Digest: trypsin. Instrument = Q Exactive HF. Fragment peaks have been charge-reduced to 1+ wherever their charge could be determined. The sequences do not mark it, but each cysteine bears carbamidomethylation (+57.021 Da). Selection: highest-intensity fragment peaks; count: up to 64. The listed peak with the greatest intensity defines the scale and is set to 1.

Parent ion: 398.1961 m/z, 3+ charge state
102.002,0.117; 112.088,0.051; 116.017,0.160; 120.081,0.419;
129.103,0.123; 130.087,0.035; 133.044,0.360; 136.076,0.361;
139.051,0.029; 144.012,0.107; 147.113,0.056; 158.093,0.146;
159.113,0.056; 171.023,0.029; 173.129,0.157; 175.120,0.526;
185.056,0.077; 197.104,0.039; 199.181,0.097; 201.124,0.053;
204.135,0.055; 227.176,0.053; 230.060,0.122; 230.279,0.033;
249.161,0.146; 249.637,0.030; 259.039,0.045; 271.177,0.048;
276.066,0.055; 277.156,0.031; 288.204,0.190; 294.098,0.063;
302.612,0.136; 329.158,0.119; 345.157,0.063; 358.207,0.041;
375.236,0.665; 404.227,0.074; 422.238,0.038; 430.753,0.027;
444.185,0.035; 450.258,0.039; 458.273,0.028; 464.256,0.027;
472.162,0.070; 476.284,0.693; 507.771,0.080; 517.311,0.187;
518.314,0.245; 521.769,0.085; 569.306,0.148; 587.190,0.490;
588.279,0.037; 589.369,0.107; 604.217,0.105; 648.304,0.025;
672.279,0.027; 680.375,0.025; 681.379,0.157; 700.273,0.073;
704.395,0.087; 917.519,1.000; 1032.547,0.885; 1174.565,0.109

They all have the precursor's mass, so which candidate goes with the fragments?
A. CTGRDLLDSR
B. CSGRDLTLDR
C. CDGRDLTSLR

C, which is CDGRDLTSLR. Matching the b and y ions to the spectrum gives 2 for A, 3 for B and 12 for C.

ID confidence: 99%
Interpreted peaks: 175.120 y1+ +R; 288.204 y2+ +L; 375.236 y3+ +S; 476.284 y4+ +T; 589.369 y5+ +L; 704.395 y6+ +D; 430.753 y7++ +R; 917.519 y8+ +G; 1032.547 y9+ +D; 276.066 b2+ +CD; 604.217 b5+ +GRD; 302.612 b5++; 158.093 y1-NH3+; 271.177 y2-NH3+; 358.207 y3-NH3+; 458.273 y4-H2O+; 422.238 y7-NH3++; 450.258 y8-H2O++; 507.771 y9-H2O++; 472.162 b4-NH3+; 587.190 b5-NH3+; 294.098 b5-NH3++; 700.273 b6-NH3+; 444.185 b8-H2O++; 133.044 a1+; 173.129 int(SL-CO); 201.124 int(SL); 329.158 int(DGR); 112.088 immonium R-NH3